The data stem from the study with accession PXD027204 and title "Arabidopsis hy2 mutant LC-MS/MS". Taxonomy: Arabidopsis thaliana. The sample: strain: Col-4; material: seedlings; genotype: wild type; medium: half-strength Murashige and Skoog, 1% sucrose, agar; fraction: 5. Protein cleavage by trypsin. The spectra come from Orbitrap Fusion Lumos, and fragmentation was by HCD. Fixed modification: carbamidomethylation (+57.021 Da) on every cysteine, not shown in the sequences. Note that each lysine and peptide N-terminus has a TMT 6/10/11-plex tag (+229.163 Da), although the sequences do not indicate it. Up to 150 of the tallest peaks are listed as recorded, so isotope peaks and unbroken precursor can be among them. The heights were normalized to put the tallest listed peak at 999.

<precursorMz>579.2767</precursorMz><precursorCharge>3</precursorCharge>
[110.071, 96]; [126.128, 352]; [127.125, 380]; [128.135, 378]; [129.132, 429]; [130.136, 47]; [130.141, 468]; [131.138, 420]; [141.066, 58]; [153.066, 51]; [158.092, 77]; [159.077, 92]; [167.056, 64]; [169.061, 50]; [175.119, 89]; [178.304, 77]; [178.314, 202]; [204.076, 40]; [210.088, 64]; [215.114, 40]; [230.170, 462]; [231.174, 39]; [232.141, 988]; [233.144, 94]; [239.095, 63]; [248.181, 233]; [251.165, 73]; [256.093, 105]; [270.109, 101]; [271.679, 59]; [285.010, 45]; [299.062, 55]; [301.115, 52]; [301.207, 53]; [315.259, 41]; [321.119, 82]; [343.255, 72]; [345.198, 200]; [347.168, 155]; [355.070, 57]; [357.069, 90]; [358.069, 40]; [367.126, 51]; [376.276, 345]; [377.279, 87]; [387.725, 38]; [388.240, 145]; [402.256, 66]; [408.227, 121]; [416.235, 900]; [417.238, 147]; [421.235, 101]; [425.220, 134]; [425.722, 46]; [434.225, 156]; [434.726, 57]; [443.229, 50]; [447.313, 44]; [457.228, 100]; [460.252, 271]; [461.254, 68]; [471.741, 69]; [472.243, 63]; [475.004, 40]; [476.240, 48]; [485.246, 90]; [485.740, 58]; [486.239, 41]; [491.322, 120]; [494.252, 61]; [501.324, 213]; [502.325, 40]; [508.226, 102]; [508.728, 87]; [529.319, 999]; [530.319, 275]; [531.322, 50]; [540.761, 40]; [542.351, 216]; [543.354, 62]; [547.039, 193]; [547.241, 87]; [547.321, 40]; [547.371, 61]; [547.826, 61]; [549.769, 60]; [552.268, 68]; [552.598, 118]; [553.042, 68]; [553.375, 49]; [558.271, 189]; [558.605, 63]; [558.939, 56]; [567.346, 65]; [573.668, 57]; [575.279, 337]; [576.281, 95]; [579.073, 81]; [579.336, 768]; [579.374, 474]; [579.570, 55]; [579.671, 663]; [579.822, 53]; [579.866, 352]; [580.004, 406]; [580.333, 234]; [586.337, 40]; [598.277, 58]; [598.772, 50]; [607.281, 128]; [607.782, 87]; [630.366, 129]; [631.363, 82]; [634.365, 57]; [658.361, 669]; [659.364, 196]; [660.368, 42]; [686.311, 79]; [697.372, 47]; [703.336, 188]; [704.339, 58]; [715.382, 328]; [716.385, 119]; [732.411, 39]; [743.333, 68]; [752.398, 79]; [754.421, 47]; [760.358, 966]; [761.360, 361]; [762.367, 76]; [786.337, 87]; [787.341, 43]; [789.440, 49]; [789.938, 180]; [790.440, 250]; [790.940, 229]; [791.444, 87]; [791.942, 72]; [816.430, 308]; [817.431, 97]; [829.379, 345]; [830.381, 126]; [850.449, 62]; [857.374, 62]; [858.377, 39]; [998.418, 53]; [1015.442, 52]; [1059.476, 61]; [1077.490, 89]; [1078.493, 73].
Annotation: y1 = 175.119, y2 = 232.141, y3 = 347.168, y4 = 460.252, y5 = 575.279, y6 = 703.336, y7 = 760.358, b1 = 345.198, b2 = 416.235, b3 = 529.319, b4 = 658.361, b5 = 715.382, y1-NH3 = 158.092, y2-NH3 = 215.114, y4-NH3 = 443.229, y6-NH3 = 686.311, y7-NH3 = 743.333, y8-NH3 = 857.374, b5-H2O = 697.372, a2 = 388.240, a3 = 501.324, a4 = 630.366, internal GQD = 301.115, intact tag = 230.170, reporter ion = 126.128, reporter ion = 127.125, reporter ion = 128.135, reporter ion = 129.132, reporter ion = 130.136, reporter ion = 130.141, reporter ion = 131.138, intact tag 13C = 231.174, y2 13C = 233.144, b2 13C = 417.238, y4 13C = 461.254, a3 13C = 502.325, b3 13C = 530.319, b3 13C2 = 531.322, y5 13C = 576.281, b4 13C = 659.364, b4 13C2 = 660.368, y6 13C = 704.339, b5 13C = 716.385, y7 13C = 761.360, y7 13C2 = 762.367, y8-NH3 13C = 858.377
ID: DAIEGM[+15.9949]NGQDLDGR
Confidence in the match: 0.99
Next best: nothing close
Precursor mass error: +2.1 ppm | Backbone bonds with an ion: 12 of 13 | Precursor neutral mass: 1734.808 Da | Order not shown by the fragments: M6-N7